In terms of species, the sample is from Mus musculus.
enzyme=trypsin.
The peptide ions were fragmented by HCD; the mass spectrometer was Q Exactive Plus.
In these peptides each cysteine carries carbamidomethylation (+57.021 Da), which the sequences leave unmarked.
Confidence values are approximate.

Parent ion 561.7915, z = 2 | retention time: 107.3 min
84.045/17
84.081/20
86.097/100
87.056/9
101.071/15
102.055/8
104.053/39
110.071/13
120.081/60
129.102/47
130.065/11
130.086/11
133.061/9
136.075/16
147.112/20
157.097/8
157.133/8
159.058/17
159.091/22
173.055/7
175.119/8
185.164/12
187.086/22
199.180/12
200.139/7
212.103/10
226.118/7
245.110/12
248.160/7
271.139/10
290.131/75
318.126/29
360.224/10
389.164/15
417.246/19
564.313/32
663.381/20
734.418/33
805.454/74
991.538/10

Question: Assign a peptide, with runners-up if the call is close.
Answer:
- MWAAVFGGGVK [0.99]

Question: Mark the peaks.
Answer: 84.08 [Imm-K-NH3]; 104.05 [Imm-M]; 120.08 [Imm-F]; 129.10 [y1-H2O]; 130.09 [y1-NH3]; 147.11 [y1]; 157.10 [int GV]; 159.09 [Imm-W]; 271.14 [int GGGV]; 290.13 [a2]; 318.13 [b2]; 360.22 [y4]; 389.16 [b3]; 417.25 [y5]; 564.31 [y6]; 663.38 [y7]; 734.42 [y8]; 805.45 [y9]; 991.54 [y10]

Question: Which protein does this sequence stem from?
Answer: DmX-like protein 2 (Dmxl2, Q8BPN8), residues 2375 to 2385.

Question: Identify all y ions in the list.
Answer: y1, y4, y5, y6, y7, y8, y9 and y10.

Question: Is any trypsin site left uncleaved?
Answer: There are none.

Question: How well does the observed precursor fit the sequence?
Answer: Error in ppm: -0.7 (calculated m/z 561.7919).